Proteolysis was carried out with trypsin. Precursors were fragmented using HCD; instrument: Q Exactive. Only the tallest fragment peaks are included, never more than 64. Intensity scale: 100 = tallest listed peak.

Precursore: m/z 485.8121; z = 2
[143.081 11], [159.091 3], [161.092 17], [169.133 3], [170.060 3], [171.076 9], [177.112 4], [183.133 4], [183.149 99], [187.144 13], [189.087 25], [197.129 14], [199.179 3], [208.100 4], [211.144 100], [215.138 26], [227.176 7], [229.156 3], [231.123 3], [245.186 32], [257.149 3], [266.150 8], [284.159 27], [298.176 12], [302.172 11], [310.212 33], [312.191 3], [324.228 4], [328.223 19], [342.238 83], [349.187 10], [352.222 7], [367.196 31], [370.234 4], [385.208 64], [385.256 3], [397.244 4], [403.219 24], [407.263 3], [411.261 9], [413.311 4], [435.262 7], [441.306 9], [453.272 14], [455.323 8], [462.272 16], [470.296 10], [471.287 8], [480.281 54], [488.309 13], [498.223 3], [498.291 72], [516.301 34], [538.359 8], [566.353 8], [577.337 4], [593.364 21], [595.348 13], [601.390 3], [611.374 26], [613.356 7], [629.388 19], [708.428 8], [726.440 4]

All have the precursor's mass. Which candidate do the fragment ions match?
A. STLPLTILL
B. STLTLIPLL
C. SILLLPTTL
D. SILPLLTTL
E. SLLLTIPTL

STLTLIPLL, choice B. Matched fragment ions of the b and y series: 5 for A, 9 for B, 0 for C, 1 for D and 0 for E.

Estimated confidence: almost certain
Annotated peaks: 161.092: a_2, 171.076: b_2-H2O, 183.149: int(IP-CO), 187.144: int(TL-CO), 189.087: b_2, 197.129: int(TL-H2O), 211.144: int(IP), 215.138: int(TL), 227.176: y_2-H2O, 245.186: y_2, 284.159: b_3-H2O, 302.172: b_3, 310.212: int(LTL-H2O), 324.228: y_3-H2O, 328.223: int(LTL), 342.238: y_3, 385.208: b_4-H2O, 403.219: b_4, 441.306: int(LTLI), 455.323: y_4, 488.309: a_5, 498.291: b_5-H2O, 516.301: b_5, 601.390: a_6, 611.374: b_6-H2O, 629.388: b_6, 708.428: b_7-H2O, 726.440: b_7